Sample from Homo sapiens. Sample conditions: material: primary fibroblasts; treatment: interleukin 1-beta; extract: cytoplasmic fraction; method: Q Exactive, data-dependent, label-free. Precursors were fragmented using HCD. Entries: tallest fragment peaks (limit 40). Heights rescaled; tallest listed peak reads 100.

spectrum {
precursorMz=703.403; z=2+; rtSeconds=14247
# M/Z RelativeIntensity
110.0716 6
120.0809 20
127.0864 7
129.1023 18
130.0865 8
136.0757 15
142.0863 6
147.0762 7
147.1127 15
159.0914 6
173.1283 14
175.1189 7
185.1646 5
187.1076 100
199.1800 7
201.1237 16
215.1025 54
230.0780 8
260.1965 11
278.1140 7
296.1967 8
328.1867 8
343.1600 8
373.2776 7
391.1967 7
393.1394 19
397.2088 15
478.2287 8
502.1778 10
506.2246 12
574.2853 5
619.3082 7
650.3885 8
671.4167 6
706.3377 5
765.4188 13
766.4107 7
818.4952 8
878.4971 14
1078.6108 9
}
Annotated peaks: y1-H2O (129.1023), y1-NH3 (130.0865), immonium Y (136.0757), y1 (147.1127), internal LS-CO (173.1283), a2 (187.1076), internal LS (201.1237), b2 (215.1025), internal DN (230.0780), y2 (260.1965), internal NY (278.1140), b3 (328.1867), internal LDN (343.1600), y3 (373.2776), internal NYL (391.1967), internal DNY (393.1394), b4-H2O (397.2088), internal LDNY (506.2246), y5 (650.3885), y6 (765.4188), y7 (878.4971), y9 (1078.6108)
Sequences that fit:
1) DVLSLLDNYLIK (confident, 99%)
Modified residues: none
Matched intensity: 74%
Bond coverage: 8 of 11
From protein: 14-3-3 protein gamma (YWHAG, P61981)
Organism: Homo sapiens
Neutral mass: 1404.791 Da
Order not shown by the fragments: D1-V2, S4-L5, N8-Y9